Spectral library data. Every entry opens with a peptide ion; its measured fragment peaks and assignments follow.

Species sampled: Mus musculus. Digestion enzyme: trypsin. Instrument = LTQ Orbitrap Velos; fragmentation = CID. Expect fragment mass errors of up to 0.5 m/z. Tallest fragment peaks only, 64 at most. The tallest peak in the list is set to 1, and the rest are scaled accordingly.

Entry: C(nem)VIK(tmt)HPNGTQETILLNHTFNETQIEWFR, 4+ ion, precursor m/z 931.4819
(453.98 0.264), (468.48 0.264) = b5++, (517.42 0.184), (701.31 0.188), (725.82 0.182), (737.23 0.252), (750.50 0.196) = y5, (752.06 0.225), (770.93 0.319), (779.78 0.366),
(781.62 0.156) = b11++, (785.56 0.389) = b18+++, (798.40 0.251) = b4, (805.17 0.238), (822.82 0.312), (832.41 0.205), (849.25 0.472), (866.74 0.251), (876.02 0.154), (878.51 0.171) = y6,
(879.32 0.168), (888.55 0.372) = b13++, (907.44 0.214), (909.08 0.158), (910.70 0.415), (915.89 0.216), (918.72 0.233), (922.86 1.000), (923.86 0.183), (935.51 0.231) = b5,
(945.30 0.348) = b14++, (975.50 0.156), (977.52 0.154), (979.52 0.228) = y7, (980.46 0.198), (986.15 0.194), (992.06 0.244) = b23+++, (1001.71 0.182) = b15++, (1003.22 0.158), (1029.99 0.194),
(1031.12 0.224) = y16++, (1053.65 0.160), (1054.74 0.255), (1057.65 0.186), (1058.68 0.546) = b16++, (1067.60 0.443), (1072.76 0.394) = b25+++ or y17-H2O++, (1074.64 0.184), (1108.48 0.232) = y8, (1127.95 0.181),
(1136.97 0.156), (1160.76 0.263), (1222.71 0.390) = y9, (1223.59 0.178) = y9 iso1, (1272.94 0.312), (1273.71 0.759), (1289.39 0.200) = y21++, (1345.06 0.186), (1345.98 0.258) = y22++, (1369.61 0.346) = y10,
(1370.60 0.247) = y10 iso1, (1394.83 0.466) = y23++, (1470.60 0.266) = y11, (1471.59 0.251) = y11 iso1
Certainty: firm